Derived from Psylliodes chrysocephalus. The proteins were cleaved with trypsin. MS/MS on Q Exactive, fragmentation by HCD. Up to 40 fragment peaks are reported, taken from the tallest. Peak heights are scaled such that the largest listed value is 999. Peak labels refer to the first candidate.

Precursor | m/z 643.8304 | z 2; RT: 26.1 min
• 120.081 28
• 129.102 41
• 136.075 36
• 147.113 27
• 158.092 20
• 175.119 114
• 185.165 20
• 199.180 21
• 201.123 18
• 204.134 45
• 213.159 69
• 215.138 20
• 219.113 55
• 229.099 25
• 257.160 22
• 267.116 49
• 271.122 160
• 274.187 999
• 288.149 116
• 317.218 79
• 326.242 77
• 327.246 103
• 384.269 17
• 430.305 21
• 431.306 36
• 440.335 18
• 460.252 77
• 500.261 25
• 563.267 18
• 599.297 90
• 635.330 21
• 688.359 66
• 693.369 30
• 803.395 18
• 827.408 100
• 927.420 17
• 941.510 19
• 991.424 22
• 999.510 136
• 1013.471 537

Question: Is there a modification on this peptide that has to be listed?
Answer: No, none to report.

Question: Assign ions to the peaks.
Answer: 175.119 = y1 +R, 274.187 = y2 +V, 460.252 = y4 +AD, 688.359 = y6 +ID, 803.395 = y7 +D, 999.510 = y9 +PV, 500.261 = y9 2+, 288.149 = b2 +MR, 599.297 = b5 +PVD, 827.408 = b7 +ID, 1013.471 = b9 +AD, 158.092 = y1-NH3, 257.160 = y2-NH3, 271.122 = b2-NH3

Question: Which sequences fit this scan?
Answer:
1) MRPVDIDADVR | 0.99